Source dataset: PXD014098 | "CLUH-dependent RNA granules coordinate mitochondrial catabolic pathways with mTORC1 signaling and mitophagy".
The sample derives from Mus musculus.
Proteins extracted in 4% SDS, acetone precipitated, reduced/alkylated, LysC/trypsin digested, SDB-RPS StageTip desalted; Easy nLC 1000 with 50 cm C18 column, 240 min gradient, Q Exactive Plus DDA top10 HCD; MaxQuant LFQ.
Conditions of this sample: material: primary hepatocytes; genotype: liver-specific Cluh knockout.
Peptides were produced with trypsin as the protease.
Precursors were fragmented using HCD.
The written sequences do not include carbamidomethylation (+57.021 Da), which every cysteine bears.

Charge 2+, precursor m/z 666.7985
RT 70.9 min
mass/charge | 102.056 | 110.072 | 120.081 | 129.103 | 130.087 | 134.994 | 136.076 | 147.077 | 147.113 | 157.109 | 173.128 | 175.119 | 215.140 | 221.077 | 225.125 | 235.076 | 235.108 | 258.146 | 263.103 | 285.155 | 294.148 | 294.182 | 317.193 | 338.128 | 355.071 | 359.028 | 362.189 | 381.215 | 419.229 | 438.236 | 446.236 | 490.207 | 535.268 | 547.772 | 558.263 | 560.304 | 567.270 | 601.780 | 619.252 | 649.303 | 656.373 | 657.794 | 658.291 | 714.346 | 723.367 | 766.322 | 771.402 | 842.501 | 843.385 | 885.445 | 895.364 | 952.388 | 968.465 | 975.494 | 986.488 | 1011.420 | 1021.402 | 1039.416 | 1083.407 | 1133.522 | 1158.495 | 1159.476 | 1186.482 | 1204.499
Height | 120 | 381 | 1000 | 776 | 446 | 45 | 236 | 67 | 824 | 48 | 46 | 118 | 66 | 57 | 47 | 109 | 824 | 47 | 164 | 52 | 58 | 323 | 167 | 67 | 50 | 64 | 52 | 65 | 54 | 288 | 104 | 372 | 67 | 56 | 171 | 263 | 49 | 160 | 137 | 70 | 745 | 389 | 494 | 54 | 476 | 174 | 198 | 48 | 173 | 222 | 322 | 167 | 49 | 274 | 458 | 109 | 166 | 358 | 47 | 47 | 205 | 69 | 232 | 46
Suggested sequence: RMSDEFEGSFK (0.99)
Modifications: none
Calculated monoisotopic mass: 1331.5816 Da
Precursor error: +0.6 ppm
Share of listed intensity explained: 59%
Bond coverage: 7 of 10
Source protein: Bcl2-associated agonist of cell death (Bad, Q61337)
Protein positions: 153-163
Taxon: Mus musculus
Stretches of unproven order: R1-D4
Peaks accounted for: immonium E = 102.06, immonium F = 120.08, y1-H2O = 129.10, y1-NH3 = 130.09, y1 = 147.11, SF internal = 235.11, y2 = 294.18, y3 = 381.22, y4 = 438.24, b4 = 490.21, b5 = 619.25, p-H2O^2 = 657.79, p-NH3^2 = 658.29, y6 = 714.35, b6 = 766.32, y7 = 843.39, b7 = 895.36, b8 = 952.39, a9 = 1011.42, b9-H2O = 1021.40, b9 = 1039.42, a10 = 1158.50, b10 = 1186.48
Apparently also in the isolation window: LSM[Oxidation]TNDPLEAAR (2+, m/z 667.33): y1 = 175.12, y3 = 317.19, y4 = 446.24, y6 = 656.37, y7 = 771.40, y8 = 885.45, y9 = 986.49, y10 = 1133.52